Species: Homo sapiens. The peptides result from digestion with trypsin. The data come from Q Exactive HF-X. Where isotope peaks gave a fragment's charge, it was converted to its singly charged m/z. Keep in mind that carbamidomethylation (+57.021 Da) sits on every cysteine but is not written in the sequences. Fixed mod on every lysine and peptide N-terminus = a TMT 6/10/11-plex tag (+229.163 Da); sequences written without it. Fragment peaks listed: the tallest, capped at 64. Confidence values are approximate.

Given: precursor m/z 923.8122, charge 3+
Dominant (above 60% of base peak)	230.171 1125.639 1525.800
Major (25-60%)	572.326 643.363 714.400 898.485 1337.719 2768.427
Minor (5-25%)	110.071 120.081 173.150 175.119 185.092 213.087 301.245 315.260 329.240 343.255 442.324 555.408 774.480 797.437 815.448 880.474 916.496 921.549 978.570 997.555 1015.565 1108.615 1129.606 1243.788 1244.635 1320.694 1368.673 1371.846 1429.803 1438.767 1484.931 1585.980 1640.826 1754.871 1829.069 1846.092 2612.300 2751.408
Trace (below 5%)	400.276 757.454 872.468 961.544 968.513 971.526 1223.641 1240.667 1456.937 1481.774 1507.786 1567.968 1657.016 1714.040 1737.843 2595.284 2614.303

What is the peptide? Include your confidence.
IGGDAATTVNN[Deamidated]STPDFGFGGQKR [0.99]

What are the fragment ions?
120.081 = imm(F); 175.119 = y1; 185.092 = PD-CO internal; 213.087 = PD internal; 230.171 = intact tag; 315.260 = a1; 343.255 = b1; 400.276 = b2; 572.326 = b4; 643.363 = b5; 714.400 = b6; 757.454 = y5-NH3; 774.480 = y5; 797.437 = b7-H2O; 815.448 = b7; 898.485 = b8-H2O; 916.496 = b8; 921.549 = y6; 961.544 = y7-NH3; 978.570 = y7; 997.555 = b9-H2O; 1015.565 = b9; 1108.615 = y8-NH3; 1125.639 = y8; 1129.606 = b10; 1223.641 = y9-NH3; 1240.667 = y9; 1244.635 = b11; 1320.694 = y10-NH3; 1337.719 = y10; 1438.767 = y11; 1507.786 = y12-H2O; 1525.800 = y12; 1640.826 = y13; 1737.843 = y14-NH3; 1754.871 = y14

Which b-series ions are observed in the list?
b1, b2, b4, b5, b6, b7, b8, b9, b10 and b11.

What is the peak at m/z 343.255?
The ion at m/z 343.255 is b1, corresponding to the first residue (I), charge 1+.

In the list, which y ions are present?
y1, y5, y6, y7, y8, y9, y10, y11, y12, y13 and y14.

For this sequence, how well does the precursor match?
theoretical_mz=923.8118; error=+0.5 ppm.